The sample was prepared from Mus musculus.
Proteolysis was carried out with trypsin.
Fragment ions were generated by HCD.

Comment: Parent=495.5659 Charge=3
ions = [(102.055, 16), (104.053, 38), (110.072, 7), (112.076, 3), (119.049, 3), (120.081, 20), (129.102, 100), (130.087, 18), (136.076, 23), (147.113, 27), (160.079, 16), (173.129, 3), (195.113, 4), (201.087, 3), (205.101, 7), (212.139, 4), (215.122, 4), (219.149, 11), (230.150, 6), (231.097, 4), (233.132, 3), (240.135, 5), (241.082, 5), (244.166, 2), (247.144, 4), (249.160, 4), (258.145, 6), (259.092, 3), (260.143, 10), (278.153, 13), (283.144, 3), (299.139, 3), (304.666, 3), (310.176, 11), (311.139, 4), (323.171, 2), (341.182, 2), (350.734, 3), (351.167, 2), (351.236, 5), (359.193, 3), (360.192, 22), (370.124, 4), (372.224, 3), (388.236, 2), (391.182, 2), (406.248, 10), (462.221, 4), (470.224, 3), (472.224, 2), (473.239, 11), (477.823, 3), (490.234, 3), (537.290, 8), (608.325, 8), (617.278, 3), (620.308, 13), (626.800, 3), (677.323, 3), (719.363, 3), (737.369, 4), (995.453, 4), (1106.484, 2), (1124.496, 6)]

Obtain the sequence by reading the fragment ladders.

Precursor m/z 495.5659, charge 3+, neutral mass 1483.676 Da.

From a start of water plus a proton (19.018), the y ions read from the C-terminal end:
y1 147.113: +128.095 = K
y2 278.153: +131.040 = M
y3 406.248: +128.095 = K
y4 537.290: +131.042 = M
y5 608.325: +71.035 = A
y6 737.369: +129.044 = E
y8 995.453: +258.084 = a mass that would fit E + E
y9 1124.496: +129.043 = E
Interval from the last y ion to the full peptide (MH+): 360.19 = a gap, not read here

Together the steps give [gap 360.19]E[gap 258.084]EAMKMK, with each open stretch written as its mass.

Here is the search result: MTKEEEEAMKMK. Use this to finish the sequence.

MTK accounts for the 360.19 gap (calc. 360.183).
EE accounts for the 258.084 gap (calc. 258.085).
Whole peptide: calculated 1483.672 Da, measured 1483.676.

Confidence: 99%
Fragment matches: immonium E 102.055, immonium M 104.053, y1-H2O 129.102, y1-NH3 130.087, y1 147.113, y3-NH3^2+ 195.113, a2 205.101, y2-H2O 260.143, y2 278.153, y5^2+ 304.666, internal TKE-H2O 341.182, internal TKE 359.193, y3-H2O 388.236, internal MKM 391.182, y3 406.248, internal AMKM 462.221, b4-H2O 472.224, b4 490.234, y4 537.290, y5 608.325, y10^2+ 626.800, y11^2+ 677.323, y6-H2O 719.363, y6 737.369, y8 995.453, y9-H2O 1106.484, y9 1124.496